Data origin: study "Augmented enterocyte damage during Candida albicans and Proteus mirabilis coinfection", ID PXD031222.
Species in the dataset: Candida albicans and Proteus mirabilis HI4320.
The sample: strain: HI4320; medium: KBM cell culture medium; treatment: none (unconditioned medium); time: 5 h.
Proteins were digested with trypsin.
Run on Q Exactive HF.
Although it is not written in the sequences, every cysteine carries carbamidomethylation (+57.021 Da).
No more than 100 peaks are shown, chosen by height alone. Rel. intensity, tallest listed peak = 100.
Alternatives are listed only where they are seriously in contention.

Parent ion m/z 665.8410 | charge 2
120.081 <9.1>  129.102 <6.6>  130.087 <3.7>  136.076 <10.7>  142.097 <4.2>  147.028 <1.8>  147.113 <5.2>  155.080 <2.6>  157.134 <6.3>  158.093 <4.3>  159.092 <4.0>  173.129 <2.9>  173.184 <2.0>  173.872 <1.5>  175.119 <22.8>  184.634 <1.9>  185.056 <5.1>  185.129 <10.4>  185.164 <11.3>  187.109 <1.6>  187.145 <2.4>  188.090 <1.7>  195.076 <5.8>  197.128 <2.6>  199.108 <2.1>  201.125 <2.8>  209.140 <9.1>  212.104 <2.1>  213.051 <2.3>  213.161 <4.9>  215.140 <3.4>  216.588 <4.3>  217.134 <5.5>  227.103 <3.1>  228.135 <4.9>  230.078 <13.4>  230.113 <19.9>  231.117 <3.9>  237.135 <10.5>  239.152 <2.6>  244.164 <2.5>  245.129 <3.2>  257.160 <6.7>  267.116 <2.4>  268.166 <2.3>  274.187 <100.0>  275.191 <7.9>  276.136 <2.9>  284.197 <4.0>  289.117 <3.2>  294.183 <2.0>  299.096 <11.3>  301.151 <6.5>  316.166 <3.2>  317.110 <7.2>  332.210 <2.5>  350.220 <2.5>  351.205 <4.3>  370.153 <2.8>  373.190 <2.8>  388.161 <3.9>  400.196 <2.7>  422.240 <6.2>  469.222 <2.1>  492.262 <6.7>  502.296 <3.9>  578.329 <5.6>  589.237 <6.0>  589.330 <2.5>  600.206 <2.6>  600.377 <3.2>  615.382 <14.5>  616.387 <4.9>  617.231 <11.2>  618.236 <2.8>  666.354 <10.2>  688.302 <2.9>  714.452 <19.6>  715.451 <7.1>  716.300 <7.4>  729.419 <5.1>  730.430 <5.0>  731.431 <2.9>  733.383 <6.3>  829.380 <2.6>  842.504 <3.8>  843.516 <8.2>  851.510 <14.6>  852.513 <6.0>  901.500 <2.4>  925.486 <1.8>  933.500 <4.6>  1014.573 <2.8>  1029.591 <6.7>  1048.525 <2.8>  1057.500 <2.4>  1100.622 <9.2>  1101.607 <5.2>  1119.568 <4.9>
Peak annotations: 175.12 -> y(1) | 274.19 -> y(2) | 502.30 -> y(4) | 615.38 -> y(5) | 714.45 -> y(6) | 851.51 -> y(7) | 1014.57 -> y(8) | 1101.61 -> y(9) | 230.08 -> b(2) | 317.11 -> b(3) | 617.23 -> b(5) | 716.30 -> b(6) | 829.38 -> b(7) | 1057.50 -> b(9) | 158.09 -> y(1)-NH3 | 257.16 -> y(2)-NH3 | 213.05 -> b(2)-NH3 | 299.10 -> b(3)-H2O | 600.21 -> b(5)-NH3 | 289.12 -> a(3) | 589.24 -> a(5) | 688.30 -> a(6) | 185.16 -> internal-VI-CO | 209.14 -> internal-HV-CO | 213.16 -> internal-VI | 237.14 -> internal-HV | 350.22 -> internal-HVI | 370.15 -> internal-SYH-H2O | 388.16 -> internal-SYH | 400.20 -> internal-YHV | 136.08 -> immonium Y | 275.19 -> y(2) isotope | 616.39 -> y(5) isotope | 618.24 -> b(5) isotope | 715.45 -> y(6) isotope | 852.51 -> y(7) isotope
Putative IDs:
1) DNSYHVILDVR (0.99)
Modifications: none
Chemical formula: C58H91N17O19
Calculated mass: 1329.6677 Da
Error: -0.2 ppm
Explained intensity: 56%
Species: Proteus mirabilis
Observed mass: 1329.667 Da
Residues whose order the peaks leave open: D1-N2, L8-D9